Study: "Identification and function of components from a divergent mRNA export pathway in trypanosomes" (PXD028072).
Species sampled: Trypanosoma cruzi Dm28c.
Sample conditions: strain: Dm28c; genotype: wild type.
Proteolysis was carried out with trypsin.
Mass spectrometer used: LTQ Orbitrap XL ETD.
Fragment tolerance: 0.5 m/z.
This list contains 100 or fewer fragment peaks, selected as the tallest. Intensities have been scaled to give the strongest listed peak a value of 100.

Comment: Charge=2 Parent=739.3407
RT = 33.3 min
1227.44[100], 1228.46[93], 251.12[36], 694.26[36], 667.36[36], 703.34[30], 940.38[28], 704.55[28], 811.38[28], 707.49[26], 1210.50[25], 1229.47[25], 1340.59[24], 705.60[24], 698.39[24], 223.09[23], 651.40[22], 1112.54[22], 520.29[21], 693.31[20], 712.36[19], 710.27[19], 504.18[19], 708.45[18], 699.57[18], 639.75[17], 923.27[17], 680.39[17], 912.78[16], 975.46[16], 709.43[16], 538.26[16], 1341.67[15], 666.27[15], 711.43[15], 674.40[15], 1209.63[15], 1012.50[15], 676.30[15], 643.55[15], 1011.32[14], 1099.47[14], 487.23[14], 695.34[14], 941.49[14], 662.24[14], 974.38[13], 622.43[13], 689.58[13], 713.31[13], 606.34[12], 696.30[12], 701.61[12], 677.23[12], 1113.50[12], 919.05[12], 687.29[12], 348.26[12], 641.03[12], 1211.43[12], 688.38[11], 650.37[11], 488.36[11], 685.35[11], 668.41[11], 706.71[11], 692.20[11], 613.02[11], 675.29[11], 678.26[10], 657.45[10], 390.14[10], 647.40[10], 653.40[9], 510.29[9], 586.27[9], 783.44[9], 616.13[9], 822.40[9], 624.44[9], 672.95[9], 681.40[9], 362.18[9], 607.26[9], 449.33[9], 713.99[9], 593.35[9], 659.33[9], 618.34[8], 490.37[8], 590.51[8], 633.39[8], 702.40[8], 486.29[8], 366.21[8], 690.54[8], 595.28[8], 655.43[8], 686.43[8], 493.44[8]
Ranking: {"HIDTAC(cam)IYNNEK": "99%"}
Mods: carbamidomethylation on C6
Calculated monoisotopic mass: 1476.6667 Da
Share of listed intensity explained: 38%
Bond coverage: 8 of 11
Peak identities: y_10 = 1227.44; y_10 M+1 = 1228.46; b_2 = 251.12; y_5 = 667.36; y_7 = 940.38; b_7 = 811.38; y_10-17 = 1210.50; y_11 = 1340.59; a_2 = 223.09; y_9 = 1112.54; b_5-18 = 520.29; y_4 = 504.18; b_5 = 538.26; y_11 M+1 = 1341.67; y_8 = 1011.32; y_4-17 = 487.23; y_7 M+1 = 941.49; b_8 = 974.38; y_9 M+1 = 1113.50; y_10-17 M+1 = 1211.43; y_5 M+1 = 668.41; y_3 = 390.14; a_5 = 510.29; y_4-18 = 486.29; b_3 = 366.21